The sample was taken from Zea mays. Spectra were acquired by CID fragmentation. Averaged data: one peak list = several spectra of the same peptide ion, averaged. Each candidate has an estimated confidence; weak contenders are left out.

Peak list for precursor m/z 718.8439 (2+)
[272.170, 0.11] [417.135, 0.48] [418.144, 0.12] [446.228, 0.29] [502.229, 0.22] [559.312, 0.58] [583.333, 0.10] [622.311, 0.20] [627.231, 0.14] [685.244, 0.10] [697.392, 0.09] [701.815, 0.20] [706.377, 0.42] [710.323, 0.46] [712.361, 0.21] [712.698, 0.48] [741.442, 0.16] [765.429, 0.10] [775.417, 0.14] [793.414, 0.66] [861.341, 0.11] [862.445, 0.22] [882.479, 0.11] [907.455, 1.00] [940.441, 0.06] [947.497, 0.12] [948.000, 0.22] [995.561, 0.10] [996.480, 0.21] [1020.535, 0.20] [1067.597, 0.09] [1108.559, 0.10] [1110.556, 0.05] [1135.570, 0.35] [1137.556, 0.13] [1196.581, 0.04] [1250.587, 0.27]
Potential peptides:
1. WDDLNSFLSSPR | 99%
PTMs: none; Share of listed intensity explained: 60%
Identified fragments:
907.455,y8
793.414,y7
559.312,y5
417.135,b3
710.323,precursor-NH3++
706.377,y6
1135.570,y10
446.228,y4
1250.587,y11
1020.535,y9
627.231,b5-NH3
418.144,b3 isotope
861.341,b7-NH3
272.170,y2